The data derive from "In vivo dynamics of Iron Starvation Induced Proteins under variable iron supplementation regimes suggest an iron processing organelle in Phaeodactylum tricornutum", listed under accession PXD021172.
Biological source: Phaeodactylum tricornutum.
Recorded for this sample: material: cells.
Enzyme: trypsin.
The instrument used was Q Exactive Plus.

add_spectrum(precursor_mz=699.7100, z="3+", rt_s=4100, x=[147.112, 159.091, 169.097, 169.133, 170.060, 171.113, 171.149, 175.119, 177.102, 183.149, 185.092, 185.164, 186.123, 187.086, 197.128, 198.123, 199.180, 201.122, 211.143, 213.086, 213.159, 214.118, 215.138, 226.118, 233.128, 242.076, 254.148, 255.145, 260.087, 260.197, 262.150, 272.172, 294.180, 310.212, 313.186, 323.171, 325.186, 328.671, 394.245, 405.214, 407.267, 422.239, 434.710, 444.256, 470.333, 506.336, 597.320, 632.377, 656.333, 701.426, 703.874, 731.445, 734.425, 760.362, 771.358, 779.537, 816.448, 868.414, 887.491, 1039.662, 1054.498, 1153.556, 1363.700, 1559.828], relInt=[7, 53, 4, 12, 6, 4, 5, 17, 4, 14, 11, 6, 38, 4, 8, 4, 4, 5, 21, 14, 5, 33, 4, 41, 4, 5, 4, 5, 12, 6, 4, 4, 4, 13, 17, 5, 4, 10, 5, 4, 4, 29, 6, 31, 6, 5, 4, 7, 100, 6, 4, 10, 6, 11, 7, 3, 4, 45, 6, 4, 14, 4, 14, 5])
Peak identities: 175.119 is y1 | 272.172 is y2 | 444.256 is y4 | 656.333 is y6 | 328.671 is y6^2 | 771.358 is y7 | 868.414 is y8 | 434.710 is y8^2 | 1054.498 is y9 | 1153.556 is y10 | 1363.700 is y12 | 1559.828 is y14 | 214.118 is b2 | 313.186 is b3 | 734.425 is b7 | 255.145 is y2-NH3 | 186.123 is a2 | 169.097 is int. AP | 169.133 is int. VP-CO | 183.149 is int. PL-CO | 185.092 is int. PD-CO | 185.164 is int. LV-CO | 197.128 is int. VP | 198.123 is int. PQ-CO | 211.143 is int. PL | 213.086 is int. PD | 213.159 is int. LV | 226.118 is int. PQ | 294.180 is int. PVP | 310.212 is int. VPL | 323.171 is int. PQP | 325.186 is int. VPQ | 407.267 is int. PVPL | 422.239 is int. VPQP | 506.336 is int. PVPLV | 632.377 is int. PQPVPL | 159.091 is imm(W)
Plausible peptides: {"NVVPQPVPLVWPDPDTAPR": 0.99}
Modifications: none | Elemental formula: C97H149N25O27 | Monoisotopic mass: 2096.1055 Da | Precursor mass error: +1.3 ppm | Share of listed intensity explained: 81% | Bonds covered: 12 of 18 | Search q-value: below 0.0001 | Protein: RCC1-like domain-containing protein (PTTT1_LOCUS22783, A0A8J9T5N1) | Neutral mass: 2096.108 Da